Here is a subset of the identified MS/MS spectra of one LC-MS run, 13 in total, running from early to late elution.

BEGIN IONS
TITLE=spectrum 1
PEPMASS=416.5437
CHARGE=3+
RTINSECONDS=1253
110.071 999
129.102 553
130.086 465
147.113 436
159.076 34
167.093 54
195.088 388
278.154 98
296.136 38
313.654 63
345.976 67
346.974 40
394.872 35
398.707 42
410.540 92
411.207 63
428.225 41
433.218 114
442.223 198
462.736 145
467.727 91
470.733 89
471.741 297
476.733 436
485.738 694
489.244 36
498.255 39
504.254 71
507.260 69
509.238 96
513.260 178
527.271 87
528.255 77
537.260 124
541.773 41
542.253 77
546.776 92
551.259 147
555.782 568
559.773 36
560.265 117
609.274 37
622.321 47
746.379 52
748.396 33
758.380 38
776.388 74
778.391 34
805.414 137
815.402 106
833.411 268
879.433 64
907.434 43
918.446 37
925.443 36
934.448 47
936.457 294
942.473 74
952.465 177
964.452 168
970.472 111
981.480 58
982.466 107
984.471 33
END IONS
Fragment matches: 147.113 [y1]; 278.154 [y2]; 509.238 [y5]; 622.321 [y6]; 527.271 [y10^2]; 555.782 [y11^2]; 195.088 [b2]; 296.136 [b3]; 313.654 [b6^2]; 398.707 [b8^2]; 442.223 [b9^2]; 970.472 [b10]; 485.738 [b10^2]; 551.259 [b11^2]; 129.102 [y1-H2O]; 130.086 [y1-NH3]; 546.776 [y11-H2O^2]; 609.274 [b6-NH3]; 778.391 [b8-H2O]; 433.218 [b9-H2O^2]; 952.465 [b10-H2O]; 476.733 [b10-H2O^2]; 542.253 [b11-H2O^2]; 167.093 [a2]; 942.473 [a10]; 410.540 [parent-H2O^3]; 159.076 [internal-GT]; 110.071 [imm. H]
Suggested sequence: HGTSSRIGSSMK
Probability: 99%
Close rivals: none
Error: +0.4 ppm; Source protein: Carbamoyl-phosphate synthase [ammonia], mitochondrial (CPS1, P31327)

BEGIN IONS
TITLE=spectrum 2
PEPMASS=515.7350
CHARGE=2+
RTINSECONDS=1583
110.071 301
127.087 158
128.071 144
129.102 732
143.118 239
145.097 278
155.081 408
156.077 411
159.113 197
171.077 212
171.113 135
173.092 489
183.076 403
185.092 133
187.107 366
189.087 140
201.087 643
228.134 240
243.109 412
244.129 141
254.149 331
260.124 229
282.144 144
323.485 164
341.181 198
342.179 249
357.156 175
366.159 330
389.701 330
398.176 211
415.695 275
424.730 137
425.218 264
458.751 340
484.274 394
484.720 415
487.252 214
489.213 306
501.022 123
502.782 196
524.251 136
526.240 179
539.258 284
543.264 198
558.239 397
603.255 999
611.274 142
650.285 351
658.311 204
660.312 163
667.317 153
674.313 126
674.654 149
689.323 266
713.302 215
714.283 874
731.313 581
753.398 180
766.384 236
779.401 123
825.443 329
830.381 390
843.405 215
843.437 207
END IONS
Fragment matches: 156.077 [y1]; 243.109 [y2]; 342.179 [y3]; 489.213 [y4]; 603.255 [y5]; 731.313 [y6]; 366.159 [y6^2]; 830.381 [y7]; 415.695 [y7^2]; 201.087 [b2]; 539.258 [y5-CH4SO]; 667.317 [y6-CH4SO]; 713.302 [y6-H2O]; 714.283 [y6-NH3]; 357.156 [y6-H2O^2]; 766.384 [y7-CH4SO]; 183.076 [b2-H2O]; 282.144 [b3-H2O]; 524.251 [b5-H2O]; 173.092 [a2]; 143.118 [internal-AV-CO]; 159.113 [internal-VS-CO]; 171.113 [internal-AV]; 187.107 [internal-VS]; 228.134 [internal-VQ]; 110.071 [imm. H]
Suggested sequence: EAVQNM[Oxidation]VSH
Probability: 99%
Close rivals: none
Error: +0.5 ppm; Source protein: Interleukin enhancer-binding factor 3 (ILF3, Q12906)

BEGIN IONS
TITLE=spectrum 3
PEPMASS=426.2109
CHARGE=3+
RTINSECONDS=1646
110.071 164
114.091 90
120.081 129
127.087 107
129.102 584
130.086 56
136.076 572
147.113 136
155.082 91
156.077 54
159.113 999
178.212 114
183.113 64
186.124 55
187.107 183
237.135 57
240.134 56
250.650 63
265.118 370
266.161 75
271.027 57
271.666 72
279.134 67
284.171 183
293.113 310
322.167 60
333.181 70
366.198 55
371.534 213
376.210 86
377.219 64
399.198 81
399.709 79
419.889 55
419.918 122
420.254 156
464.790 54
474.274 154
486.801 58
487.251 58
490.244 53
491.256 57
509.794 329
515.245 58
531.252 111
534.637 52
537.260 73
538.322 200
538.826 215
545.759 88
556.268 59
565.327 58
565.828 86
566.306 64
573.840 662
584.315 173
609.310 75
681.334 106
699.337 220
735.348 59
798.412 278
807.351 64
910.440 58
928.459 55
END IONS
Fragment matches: 147.113 [y1]; 284.171 [y2]; 399.198 [y3]; 584.315 [y5]; 699.337 [y6]; 798.412 [y7]; 399.709 [y7^2]; 545.759 [y9^2]; 187.107 [b2]; 129.102 [y1-H2O]; 130.086 [y1-NH3]; 266.161 [y2-H2O]; 566.306 [y5-H2O]; 681.334 [y6-H2O]; 159.113 [a2]; 110.071 [imm. H]; 136.076 [imm. Y]
Suggested sequence: SVYEVDGKDHK
Probability: 99%
Close rivals: none
Error: +1.0 ppm; Source protein: Histone acetyltransferase KAT8 (KAT8, Q9H7Z6)

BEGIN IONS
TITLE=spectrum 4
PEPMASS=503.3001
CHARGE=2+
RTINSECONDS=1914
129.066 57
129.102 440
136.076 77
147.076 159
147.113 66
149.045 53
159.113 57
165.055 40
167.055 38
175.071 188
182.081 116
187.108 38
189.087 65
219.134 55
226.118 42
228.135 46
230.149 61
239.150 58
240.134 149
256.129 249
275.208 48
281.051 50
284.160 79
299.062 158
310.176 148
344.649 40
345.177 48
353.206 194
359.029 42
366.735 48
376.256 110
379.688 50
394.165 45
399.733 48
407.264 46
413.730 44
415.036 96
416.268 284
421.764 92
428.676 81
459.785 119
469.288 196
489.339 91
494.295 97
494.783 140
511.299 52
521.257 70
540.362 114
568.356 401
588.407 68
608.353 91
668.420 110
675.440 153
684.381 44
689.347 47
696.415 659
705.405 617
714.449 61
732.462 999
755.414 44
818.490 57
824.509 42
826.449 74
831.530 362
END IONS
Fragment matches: 147.113 [y1]; 275.208 [y2]; 376.256 [y3]; 489.339 [y4]; 588.407 [y5]; 675.440 [y6]; 732.462 [y7]; 366.735 [y7^2]; 831.530 [y8]; 416.268 [y8^2]; 459.785 [y9^2]; 175.071 [b2]; 129.102 [y1-H2O]; 714.449 [y7-H2O]; 407.264 [y8-H2O^2]; 256.129 [b3-H2O]; 147.076 [a2]; 494.295 [parent-H2O^2]; 494.783 [parent-NH3^2]
Suggested sequence: SSVGSVITKK
Probability: 99%
Close rivals: none
Error: -1.0 ppm; Source protein: Tumor protein D52 (TPD52, P55327)
Probably co-isolated: STIPPHVQK (2+), giving 189.087 [b2]; 511.299 [y4]; 608.353 [y5]; 705.405 [y6]; 818.490 [y7]

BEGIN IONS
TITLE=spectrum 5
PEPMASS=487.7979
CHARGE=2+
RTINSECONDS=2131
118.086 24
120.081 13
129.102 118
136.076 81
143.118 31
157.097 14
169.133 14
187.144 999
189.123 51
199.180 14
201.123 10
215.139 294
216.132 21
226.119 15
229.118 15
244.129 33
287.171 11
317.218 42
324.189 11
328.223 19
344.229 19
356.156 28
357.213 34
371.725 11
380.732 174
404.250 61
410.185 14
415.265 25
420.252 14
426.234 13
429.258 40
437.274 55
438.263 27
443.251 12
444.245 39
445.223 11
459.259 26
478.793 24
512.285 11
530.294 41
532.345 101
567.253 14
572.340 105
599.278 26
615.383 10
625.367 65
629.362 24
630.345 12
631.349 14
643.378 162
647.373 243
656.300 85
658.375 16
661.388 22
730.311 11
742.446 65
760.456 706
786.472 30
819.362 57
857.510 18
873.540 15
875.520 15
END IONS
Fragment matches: 118.086 [y1]; 189.123 [y2]; 317.218 [y3]; 404.250 [y4]; 532.345 [y5]; 647.373 [y6]; 324.189 [y6^2]; 760.456 [y7]; 380.732 [y7^2]; 873.540 [y8]; 437.274 [y8^2]; 215.139 [b2]; 328.223 [b3]; 443.251 [b4]; 658.375 [b6]; 786.472 [b7]; 857.510 [b8]; 429.258 [b8^2]; 629.362 [y6-H2O]; 630.345 [y6-NH3]; 742.446 [y7-H2O]; 371.725 [y7-H2O^2]; 420.252 [b8-H2O^2]; 187.144 [a2]; 478.793 [parent-H2O^2]; 201.123 [internal-ID-CO]; 216.132 [internal-KS]; 229.118 [internal-ID]; 244.129 [internal-DK]; 287.171 [internal-SKA]; 344.229 [internal-KSK]; 357.213 [internal-IDK]; 415.265 [internal-KSKA]; 444.245 [internal-IDKS]; 459.259 [internal-DKSK]
Suggested sequence: TIIDKSKAV
Probability: 99%
Close rivals: none
Error: +0.5 ppm; Source protein: Hydroxymethylglutaryl-CoA synthase, mitochondrial (HMGCS2, P54868)

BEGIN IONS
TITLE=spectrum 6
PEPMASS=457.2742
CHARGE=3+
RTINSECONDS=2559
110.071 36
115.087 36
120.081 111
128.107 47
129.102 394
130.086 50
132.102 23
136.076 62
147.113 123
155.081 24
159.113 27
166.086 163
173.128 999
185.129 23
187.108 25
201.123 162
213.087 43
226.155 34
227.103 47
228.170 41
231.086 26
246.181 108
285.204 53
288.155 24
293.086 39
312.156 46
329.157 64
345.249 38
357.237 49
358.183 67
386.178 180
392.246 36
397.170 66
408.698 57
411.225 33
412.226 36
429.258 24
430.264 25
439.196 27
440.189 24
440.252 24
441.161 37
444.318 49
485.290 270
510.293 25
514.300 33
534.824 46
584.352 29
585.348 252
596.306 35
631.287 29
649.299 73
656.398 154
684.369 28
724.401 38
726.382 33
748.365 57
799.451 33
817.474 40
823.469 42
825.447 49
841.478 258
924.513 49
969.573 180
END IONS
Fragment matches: 147.113 [y1]; 246.181 [y2]; 345.249 [y3]; 173.128 [y3^2]; 444.318 [y4]; 656.398 [y6]; 841.478 [y8]; 969.573 [y9]; 485.290 [y9^2]; 534.824 [y10^2]; 585.348 [y11^2]; 201.123 [b2]; 129.102 [y1-H2O]; 130.086 [y1-NH3]; 228.170 [y2-H2O]; 823.469 [y8-H2O]; 213.087 [internal-PD]; 312.156 [internal-PDV]; 411.225 [internal-PDVV]; 510.293 [internal-PDVVV]
Suggested sequence: TVTVKGQPDVVVK
Probability: 99%
Close rivals: none
Error: +2.3 ppm; Source protein: Acetyl-CoA acetyltransferase, mitochondrial (ACAT1, P24752)

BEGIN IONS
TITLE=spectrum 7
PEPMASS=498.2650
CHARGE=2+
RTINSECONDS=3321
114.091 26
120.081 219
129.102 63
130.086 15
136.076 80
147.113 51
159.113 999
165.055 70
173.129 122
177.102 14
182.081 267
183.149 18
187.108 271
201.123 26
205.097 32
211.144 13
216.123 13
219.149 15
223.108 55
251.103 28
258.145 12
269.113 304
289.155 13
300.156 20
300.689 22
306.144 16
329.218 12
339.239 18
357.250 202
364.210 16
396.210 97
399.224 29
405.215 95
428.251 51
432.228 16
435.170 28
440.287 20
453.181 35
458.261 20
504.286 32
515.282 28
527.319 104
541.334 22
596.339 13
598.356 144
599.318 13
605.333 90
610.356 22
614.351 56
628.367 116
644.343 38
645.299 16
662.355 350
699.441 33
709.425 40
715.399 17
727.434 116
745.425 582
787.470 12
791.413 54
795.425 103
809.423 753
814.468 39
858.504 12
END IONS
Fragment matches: 147.113 [y1]; 357.250 [y3]; 504.286 [y4]; 605.333 [y5]; 662.355 [y6]; 809.423 [y7]; 405.215 [y7^2]; 187.108 [b2]; 129.102 [y1-H2O]; 130.086 [y1-NH3]; 339.239 [y3-H2O]; 440.287 [y4-CH4SO]; 541.334 [y5-CH4SO]; 598.356 [y6-CH4SO]; 644.343 [y6-H2O]; 745.425 [y7-CH4SO]; 791.413 [y7-H2O]; 396.210 [y7-H2O^2]; 159.113 [a2]; 177.102 [internal-FG-CO]; 183.149 [internal-PL-CO]; 205.097 [internal-FG]; 211.144 [internal-PL]; 306.144 [internal-FGT]; 453.181 [internal-FGTM[Oxidation]]; 120.081 [imm. F]
Suggested sequence: SVFGTM[Oxidation]PLK
Probability: 99%
Close rivals: none
Error: -0.3 ppm; Source protein: Exostosin-2 (EXT2, Q93063)

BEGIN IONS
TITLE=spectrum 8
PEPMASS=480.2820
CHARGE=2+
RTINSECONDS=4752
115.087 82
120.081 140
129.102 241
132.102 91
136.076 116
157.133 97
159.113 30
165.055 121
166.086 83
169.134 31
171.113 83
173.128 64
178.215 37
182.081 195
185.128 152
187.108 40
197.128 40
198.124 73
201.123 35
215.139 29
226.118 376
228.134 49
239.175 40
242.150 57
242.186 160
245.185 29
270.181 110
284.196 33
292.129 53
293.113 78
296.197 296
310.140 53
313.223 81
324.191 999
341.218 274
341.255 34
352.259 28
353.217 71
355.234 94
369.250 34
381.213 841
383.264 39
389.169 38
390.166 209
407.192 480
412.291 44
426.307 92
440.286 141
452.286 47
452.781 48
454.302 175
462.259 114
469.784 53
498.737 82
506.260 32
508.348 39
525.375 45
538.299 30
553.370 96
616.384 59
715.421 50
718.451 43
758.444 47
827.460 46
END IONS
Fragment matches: 182.081 [y1]; 310.140 [y2]; 407.192 [y3]; 506.260 [y4]; 185.128 [b2]; 284.196 [b3]; 341.218 [b4]; 454.302 [b5]; 553.370 [b6]; 292.129 [y2-H2O]; 293.113 [y2-NH3]; 390.166 [y3-NH3]; 157.133 [a2]; 313.223 [a4]; 426.307 [a5]; 525.375 [a6]; 228.134 [internal-AVG]; 270.181 [internal-VGL]; 369.250 [internal-VGLV]; 136.076 [imm. Y]
Suggested sequence: IAVGLVPQY
Probability: 99%
Close rivals: none
Error: +0.7 ppm; Source protein: SPRY domain-containing protein 3 (SPRYD3, Q8NCJ5)

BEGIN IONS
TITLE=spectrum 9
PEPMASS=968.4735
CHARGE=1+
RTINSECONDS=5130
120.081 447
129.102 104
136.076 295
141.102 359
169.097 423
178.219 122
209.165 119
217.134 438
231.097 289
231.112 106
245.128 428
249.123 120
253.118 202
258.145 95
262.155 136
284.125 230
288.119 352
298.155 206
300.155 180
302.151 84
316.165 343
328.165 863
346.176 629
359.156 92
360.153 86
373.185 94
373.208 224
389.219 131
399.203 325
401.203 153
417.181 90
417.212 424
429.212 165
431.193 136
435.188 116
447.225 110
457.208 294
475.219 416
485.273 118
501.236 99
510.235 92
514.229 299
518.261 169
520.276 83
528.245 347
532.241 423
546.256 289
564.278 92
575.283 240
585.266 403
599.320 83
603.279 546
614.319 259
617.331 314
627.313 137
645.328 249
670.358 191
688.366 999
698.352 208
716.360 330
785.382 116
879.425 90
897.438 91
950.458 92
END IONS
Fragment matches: 253.118 [y2]; 897.438 [y8]; 169.097 [b2]; 316.165 [b3]; 417.212 [b4]; 546.256 [b5]; 603.279 [b6]; 716.360 [b7]; 879.425 [y8-H2O]; 399.203 [b4-H2O]; 528.245 [b5-H2O]; 585.266 [b6-H2O]; 698.352 [b7-H2O]; 785.382 [b8-H2O]; 141.102 [a2]; 389.219 [a4]; 518.261 [a5]; 575.283 [a6]; 688.366 [a7]; 950.458 [parent-H2O]; 258.145 [internal-GIS]; 288.119 [internal-TEG]; 300.155 [internal-EGI]; 328.165 [internal-PFT-H2O]; 346.176 [internal-PFT]; 401.203 [internal-TEGI]; 435.188 [internal-FTEG]; 475.219 [internal-PFTE]; 532.241 [internal-PFTEG]; 645.328 [internal-PFTEGI]; 120.081 [imm. F]
Suggested sequence: APFTEGISF
Probability: 99%
Close rivals: none
Error: +1.2 ppm; Source protein: Apolipoprotein L2 (APOL2, Q9BQE5)

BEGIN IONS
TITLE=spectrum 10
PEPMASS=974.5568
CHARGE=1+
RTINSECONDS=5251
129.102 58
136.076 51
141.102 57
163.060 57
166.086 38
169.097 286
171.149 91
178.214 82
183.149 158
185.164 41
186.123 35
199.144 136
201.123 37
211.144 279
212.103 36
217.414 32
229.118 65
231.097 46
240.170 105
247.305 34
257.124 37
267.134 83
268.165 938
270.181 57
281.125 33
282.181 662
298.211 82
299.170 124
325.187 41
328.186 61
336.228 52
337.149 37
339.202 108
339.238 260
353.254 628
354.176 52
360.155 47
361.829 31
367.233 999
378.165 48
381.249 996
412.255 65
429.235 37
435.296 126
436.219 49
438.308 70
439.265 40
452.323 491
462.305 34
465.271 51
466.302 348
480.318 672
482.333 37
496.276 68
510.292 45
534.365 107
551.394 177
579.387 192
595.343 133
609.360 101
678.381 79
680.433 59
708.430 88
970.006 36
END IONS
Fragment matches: 166.086 [y1]; 267.134 [y2]; 211.144 [b2]; 282.181 [b3]; 381.249 [b4]; 480.318 [b5]; 579.387 [b6]; 708.430 [b7]; 378.165 [y3-H2O]; 462.305 [b5-H2O]; 183.149 [a2]; 353.254 [a4]; 452.323 [a5]; 551.394 [a6]; 680.433 [a7]; 268.165 [internal-PAV]; 270.181 [internal-AVV]; 298.211 [internal-VVV]; 328.186 [internal-VVE]; 367.233 [internal-PAVV]; 429.235 [internal-VVET]; 466.302 [internal-PAVVV]; 595.343 [internal-PAVVVE]
Suggested sequence: LPAVVVETF
Probability: 99%
Close rivals: none
Error: +1.1 ppm; Source protein: Myc box-dependent-interacting protein 1 (BIN1, O00499)

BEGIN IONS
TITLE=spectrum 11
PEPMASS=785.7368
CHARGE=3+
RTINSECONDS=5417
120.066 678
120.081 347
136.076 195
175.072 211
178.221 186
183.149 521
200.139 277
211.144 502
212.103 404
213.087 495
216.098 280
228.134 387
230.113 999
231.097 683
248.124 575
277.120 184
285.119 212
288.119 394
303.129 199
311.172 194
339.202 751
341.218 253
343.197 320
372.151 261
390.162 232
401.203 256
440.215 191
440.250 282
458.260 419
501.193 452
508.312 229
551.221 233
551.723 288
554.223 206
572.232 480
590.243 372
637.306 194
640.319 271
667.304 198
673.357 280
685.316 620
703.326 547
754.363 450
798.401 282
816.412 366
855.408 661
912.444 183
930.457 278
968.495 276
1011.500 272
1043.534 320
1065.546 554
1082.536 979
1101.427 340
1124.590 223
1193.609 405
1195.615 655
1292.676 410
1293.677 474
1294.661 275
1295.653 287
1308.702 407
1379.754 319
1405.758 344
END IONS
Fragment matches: 120.066 [y1]; 248.124 [y2]; 458.260 [y4]; 175.072 [b2]; 303.129 [b3]; 390.162 [b4]; 590.243 [b6]; 703.326 [b7]; 816.412 [b8]; 930.457 [b9]; 1043.534 [b10]; 230.113 [y2-H2O]; 231.097 [y2-NH3]; 343.197 [y3-H2O]; 440.250 [y4-H2O]; 1193.609 [y11-H2O]; 1294.661 [y12-H2O]; 285.119 [b3-H2O]; 372.151 [b4-H2O]; 501.193 [b5-H2O]; 572.232 [b6-H2O]; 685.316 [b7-H2O]; 798.401 [b8-H2O]; 912.444 [b9-H2O]; 183.149 [internal-PL-CO]; 200.139 [internal-LN-CO]; 211.144 [internal-PL]; 216.098 [internal-SQ]; 228.134 [internal-LN]; 288.119 [internal-SEA]; 339.202 [internal-PLQ]; 341.218 [internal-LLN]; 401.203 [internal-SEAL]; 120.081 [imm. F]
Suggested sequence: SSQSEALLNITNNGIHFAPLQT
Probability: 99%
Close rivals: none
Error: +0.8 ppm; Source protein: Short/branched chain specific acyl-CoA dehydrogenase, mitochondrial (ACADSB, P45954)

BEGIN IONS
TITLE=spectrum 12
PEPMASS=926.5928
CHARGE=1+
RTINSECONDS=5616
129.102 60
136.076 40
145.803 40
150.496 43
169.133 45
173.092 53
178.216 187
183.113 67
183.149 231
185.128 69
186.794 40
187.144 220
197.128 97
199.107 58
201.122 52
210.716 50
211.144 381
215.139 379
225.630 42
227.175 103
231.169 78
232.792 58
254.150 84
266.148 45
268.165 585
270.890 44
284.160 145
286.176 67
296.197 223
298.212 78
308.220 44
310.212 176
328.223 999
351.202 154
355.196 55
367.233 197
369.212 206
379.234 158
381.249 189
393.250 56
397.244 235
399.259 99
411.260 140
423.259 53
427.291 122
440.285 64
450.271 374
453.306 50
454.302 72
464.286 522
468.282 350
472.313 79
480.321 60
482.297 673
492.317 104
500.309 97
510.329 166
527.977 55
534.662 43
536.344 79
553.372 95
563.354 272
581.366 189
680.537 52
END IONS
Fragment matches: 231.169 [y2]; 427.291 [y4]; 215.139 [b2]; 328.223 [b3]; 399.259 [b4]; 500.309 [b5]; 310.212 [y3-H2O]; 510.329 [y5-H2O]; 381.249 [b4-H2O]; 482.297 [b5-H2O]; 581.366 [b6-H2O]; 187.144 [a2]; 472.313 [a5]; 268.165 [internal-LAT-H2O]; 286.176 [internal-LAT]; 298.212 [internal-ILA]; 369.212 [internal-ATVP]; 411.260 [internal-TVPL]
Suggested sequence: TILATVPLV
Probability: 99%
Close rivals: none
Error: +0.8 ppm; Source protein: Sterol regulatory element-binding protein 1 (SREBF1, P36956)

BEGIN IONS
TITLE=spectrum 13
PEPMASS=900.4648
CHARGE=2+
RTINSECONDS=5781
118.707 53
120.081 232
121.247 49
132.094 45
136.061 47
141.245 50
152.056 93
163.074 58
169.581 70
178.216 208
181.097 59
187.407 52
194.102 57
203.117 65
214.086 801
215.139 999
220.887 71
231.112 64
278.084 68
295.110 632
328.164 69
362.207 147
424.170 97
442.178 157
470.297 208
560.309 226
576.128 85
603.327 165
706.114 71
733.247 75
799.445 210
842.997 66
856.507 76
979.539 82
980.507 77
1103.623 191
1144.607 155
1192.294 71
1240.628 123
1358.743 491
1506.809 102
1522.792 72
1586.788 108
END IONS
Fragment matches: 215.139 [y2]; 362.207 [y3]; 560.309 [y5]; 1103.623 [y10]; 1358.743 [y13]; 295.110 [b2]; 442.178 [b3]; 231.112 [b2-CH4SO]; 424.170 [b3-H2O]; 603.327 [internal-PGTPLH]; 120.081 [imm. F]
Suggested sequence: FM[Oxidation]FPGTPLHPVPTFPV
Probability: 90%
Close rivals: none
Error: +1.9 ppm; Source protein: Muscleblind-like protein 2 (MBNL2, Q5VZF2)

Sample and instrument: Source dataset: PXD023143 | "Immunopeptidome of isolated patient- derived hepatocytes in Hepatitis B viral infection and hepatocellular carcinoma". Derived from Homo sapiens. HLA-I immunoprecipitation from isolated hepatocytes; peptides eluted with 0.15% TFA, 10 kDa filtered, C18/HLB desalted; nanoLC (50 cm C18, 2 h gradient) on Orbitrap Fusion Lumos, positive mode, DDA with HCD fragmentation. Recorded for this sample: extract: HLA-I bound peptides (immunoprecipitation). Measurement was carried out with no protease digestion. Mass spectrometer Orbitrap Fusion Lumos, fragmentation HCD.